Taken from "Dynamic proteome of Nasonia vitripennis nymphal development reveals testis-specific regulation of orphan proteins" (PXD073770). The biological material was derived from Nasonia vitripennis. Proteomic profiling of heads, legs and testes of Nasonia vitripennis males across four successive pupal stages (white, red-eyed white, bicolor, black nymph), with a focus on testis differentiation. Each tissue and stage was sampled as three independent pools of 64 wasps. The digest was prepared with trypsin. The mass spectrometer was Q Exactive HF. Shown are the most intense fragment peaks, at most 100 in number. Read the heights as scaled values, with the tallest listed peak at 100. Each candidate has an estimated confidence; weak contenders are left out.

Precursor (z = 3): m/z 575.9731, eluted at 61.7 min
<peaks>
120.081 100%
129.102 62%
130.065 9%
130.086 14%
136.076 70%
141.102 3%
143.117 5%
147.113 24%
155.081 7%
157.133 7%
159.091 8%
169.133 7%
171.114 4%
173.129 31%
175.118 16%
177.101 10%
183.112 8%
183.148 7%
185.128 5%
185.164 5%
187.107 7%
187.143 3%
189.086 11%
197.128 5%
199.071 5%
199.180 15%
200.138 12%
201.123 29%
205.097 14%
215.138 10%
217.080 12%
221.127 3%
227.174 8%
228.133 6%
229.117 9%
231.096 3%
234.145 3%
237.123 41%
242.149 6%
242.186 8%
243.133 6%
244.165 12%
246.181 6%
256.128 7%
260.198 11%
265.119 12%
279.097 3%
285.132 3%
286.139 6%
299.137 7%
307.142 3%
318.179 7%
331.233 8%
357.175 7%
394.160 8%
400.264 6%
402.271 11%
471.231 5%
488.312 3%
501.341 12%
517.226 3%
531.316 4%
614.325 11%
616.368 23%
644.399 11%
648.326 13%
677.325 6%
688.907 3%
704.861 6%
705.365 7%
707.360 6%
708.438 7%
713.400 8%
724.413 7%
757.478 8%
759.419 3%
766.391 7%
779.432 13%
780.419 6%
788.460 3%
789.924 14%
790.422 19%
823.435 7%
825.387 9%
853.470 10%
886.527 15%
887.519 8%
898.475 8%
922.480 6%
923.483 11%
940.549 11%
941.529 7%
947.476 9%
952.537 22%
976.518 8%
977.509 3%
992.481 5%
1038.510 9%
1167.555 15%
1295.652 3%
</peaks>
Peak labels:
  147.113 y(1) +K
  260.198 y(2) +I
  331.233 y(3) +A
  402.271 y(4) +A
  501.341 y(5) +V
  616.368 y(6) +D
  779.432 y(7) +Y
  923.483 y(9) +GS
  1038.510 y(10) +D
  1167.555 y(11) +E
  1295.652 y(12) +K
  648.326 y(12)++
  704.861 y(13)++ +I
  789.924 y(15)++ +GI
  205.097 b(2) +FG
  318.179 b(3) +I
  947.476 b(9)
  129.102 y(1)-H2O
  130.086 y(1)-NH3
  242.186 y(2)-H2O
  177.101 a(2)
  242.149 int VAA
  286.139 int DVA
  357.175 int DVAA
  120.081 imm F
  136.076 imm Y
  705.365 y(13)++ iso1
  790.422 y(15)++ iso1
Likeliest peptide: FGIIKEDGSYDVAAIK (prob. 0.99)
Formula: C79H124N18O25
Theoretical neutral mass: 1724.8985 Da
Precursor error: -0.6 ppm
Bonds covered: 14 of 15
Organism: Nasonia vitripennis
Precursor neutral mass: 1724.897 Da
Stretches of unproven order: G8-S9